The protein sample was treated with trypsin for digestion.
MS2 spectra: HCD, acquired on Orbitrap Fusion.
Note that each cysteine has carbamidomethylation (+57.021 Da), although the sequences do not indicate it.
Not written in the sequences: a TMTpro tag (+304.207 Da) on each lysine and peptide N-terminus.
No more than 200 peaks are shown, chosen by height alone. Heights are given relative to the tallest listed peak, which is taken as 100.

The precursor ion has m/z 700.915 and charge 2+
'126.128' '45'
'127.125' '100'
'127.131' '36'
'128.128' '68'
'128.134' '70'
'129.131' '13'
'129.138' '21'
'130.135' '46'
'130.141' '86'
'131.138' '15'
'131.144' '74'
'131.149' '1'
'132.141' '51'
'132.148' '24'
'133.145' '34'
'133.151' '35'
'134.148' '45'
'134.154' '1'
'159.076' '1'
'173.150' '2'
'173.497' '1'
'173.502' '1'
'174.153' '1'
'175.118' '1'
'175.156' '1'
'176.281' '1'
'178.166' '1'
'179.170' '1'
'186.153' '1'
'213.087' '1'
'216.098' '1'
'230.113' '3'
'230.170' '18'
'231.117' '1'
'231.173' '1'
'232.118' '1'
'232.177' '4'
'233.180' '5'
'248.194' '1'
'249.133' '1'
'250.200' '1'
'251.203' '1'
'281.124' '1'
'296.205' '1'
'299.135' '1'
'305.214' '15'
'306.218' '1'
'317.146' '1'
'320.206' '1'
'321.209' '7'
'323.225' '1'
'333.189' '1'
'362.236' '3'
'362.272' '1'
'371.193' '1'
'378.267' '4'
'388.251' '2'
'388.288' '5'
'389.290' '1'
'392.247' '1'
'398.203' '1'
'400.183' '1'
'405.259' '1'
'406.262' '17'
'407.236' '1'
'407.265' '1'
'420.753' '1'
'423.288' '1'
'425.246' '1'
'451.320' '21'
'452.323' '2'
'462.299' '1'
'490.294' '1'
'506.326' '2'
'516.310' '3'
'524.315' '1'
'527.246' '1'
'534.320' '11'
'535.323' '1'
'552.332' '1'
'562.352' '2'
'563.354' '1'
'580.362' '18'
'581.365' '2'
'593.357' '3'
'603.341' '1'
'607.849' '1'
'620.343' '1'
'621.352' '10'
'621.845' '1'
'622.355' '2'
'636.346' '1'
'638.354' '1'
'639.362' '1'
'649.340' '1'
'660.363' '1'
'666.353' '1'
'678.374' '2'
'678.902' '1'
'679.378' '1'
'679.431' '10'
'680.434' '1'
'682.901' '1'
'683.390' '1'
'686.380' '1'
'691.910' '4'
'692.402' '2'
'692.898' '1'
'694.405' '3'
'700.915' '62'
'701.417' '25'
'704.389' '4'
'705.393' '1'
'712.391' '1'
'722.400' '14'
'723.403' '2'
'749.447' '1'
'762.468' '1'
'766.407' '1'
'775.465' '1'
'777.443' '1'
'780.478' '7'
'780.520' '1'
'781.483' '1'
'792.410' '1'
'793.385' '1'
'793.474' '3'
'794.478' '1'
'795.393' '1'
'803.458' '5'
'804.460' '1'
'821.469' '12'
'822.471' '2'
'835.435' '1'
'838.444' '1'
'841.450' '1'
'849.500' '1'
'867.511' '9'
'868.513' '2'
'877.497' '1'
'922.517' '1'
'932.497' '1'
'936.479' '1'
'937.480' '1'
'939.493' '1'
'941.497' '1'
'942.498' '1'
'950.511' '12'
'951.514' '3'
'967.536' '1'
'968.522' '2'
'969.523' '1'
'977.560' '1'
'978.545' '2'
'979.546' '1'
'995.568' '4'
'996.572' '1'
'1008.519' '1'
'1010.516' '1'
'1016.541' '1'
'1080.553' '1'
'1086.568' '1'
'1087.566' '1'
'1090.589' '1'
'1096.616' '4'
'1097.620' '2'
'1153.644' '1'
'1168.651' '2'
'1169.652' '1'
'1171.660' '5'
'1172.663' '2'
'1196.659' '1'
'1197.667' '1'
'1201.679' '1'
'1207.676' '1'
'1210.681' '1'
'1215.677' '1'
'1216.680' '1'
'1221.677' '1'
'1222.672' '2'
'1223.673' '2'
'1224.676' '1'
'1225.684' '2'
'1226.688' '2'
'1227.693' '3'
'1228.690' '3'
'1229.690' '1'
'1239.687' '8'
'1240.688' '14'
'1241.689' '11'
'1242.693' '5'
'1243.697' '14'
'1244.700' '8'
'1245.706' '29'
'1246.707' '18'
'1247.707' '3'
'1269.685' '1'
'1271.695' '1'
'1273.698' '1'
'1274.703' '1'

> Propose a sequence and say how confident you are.
TQSTVEK (prob. 99%)

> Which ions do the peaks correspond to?
126.128 [tag reporter], 127.125 [tag reporter], 127.131 [tag reporter], 128.128 [tag reporter], 128.134 [tag reporter], 129.131 [tag reporter], 129.138 [tag reporter], 130.135 [tag reporter], 130.141 [tag reporter], 131.138 [tag reporter], 131.144 [tag reporter], 131.149 [tag reporter], 132.141 [tag reporter], 132.148 [tag reporter], 133.145 [tag reporter], 133.151 [tag reporter], 134.148 [tag reporter], 134.154 [tag reporter], 216.098 [internal QS], 299.135 [internal QST-H2O], 305.214 [tag ion], 306.218 [tag ion isotope], 317.146 [internal QST], 378.267 [a1], 406.262 [b1], 407.265 [b1 isotope], 451.320 [y1], 452.323 [y1 isotope], 506.326 [a2], 516.310 [b2-H2O], 534.320 [b2], 535.323 [b2 isotope], 562.352 [y2-H2O], 563.354 [y2-H2O isotope], 580.362 [y2], 581.365 [y2 isotope], 593.357 [a3], 603.341 [b3-H2O], 621.352 [b3], 622.355 [b3 isotope], 679.431 [y3], 680.434 [y3 isotope], 691.910 [precursor-H2O++], 692.402 [precursor-NH3++], 692.898 [precursor-NH3++ isotope], 694.405 [a4], 700.915 [precursor++], 701.417 [precursor++ isotope], 704.389 [b4-H2O], 705.393 [b4-H2O isotope], 722.400 [b4], 723.403 [b4 isotope], 762.468 [y4-H2O], 780.478 [y4], 781.483 [y4 isotope], 793.474 [a5], 794.478 [a5 isotope], 803.458 [b5-H2O], 804.460 [b5-H2O isotope], 821.469 [b5], 822.471 [b5 isotope], 849.500 [y5-H2O], 867.511 [y5], 868.513 [y5 isotope], 922.517 [a6], 932.497 [b6-H2O], 950.511 [b6], 951.514 [b6 isotope], 977.560 [y6-H2O], 978.545 [y6-NH3], 979.546 [y6-NH3 isotope], 995.568 [y6], 996.572 [y6 isotope]

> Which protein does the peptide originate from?
Glycerol kinase (Gk, Q63060), residues 119 to 125.